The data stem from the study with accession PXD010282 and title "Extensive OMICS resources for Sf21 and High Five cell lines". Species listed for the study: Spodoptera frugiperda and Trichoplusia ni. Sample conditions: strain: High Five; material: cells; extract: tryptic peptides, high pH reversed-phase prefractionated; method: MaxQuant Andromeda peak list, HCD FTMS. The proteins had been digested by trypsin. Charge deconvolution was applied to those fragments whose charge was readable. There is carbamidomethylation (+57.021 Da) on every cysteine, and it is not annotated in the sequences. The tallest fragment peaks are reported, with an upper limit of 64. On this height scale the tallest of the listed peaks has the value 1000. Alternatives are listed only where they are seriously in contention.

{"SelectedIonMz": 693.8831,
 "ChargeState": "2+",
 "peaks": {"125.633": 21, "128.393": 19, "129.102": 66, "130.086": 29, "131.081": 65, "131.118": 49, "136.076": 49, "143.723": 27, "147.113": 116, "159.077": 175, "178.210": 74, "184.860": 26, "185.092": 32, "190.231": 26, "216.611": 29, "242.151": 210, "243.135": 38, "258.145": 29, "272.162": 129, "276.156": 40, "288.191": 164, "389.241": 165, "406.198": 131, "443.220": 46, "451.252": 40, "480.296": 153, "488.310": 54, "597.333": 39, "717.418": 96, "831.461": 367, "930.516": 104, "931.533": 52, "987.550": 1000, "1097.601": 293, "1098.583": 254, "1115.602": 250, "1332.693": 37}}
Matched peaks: y1 +K = 147.11; y2 +E = 276.16; y3 +L = 389.24; y4 +V = 488.31; y6 +TQ = 717.42; y7 +N = 831.46; y9 +GV = 987.55; y10 +Q = 1115.60; b2 +SA = 159.08; b3 +L = 272.16; y1-H2O = 129.10; y1-NH3 = 130.09; y2-H2O = 258.15; y10-H2O = 1097.60; y10-NH3 = 1098.58; a2 = 131.08; internal-LQ = 242.15; internal-LE = 243.14
Candidate: SALQGVNTQVLEK
Probability correct: 0.99
Mass error: +0.1 ppm; Bond coverage: 9 of 12; Organism: Trichoplusia ni; Observed mass: 1385.752 Da; Residues the ladder does not order: S1-A2, G5-V6, T8-Q9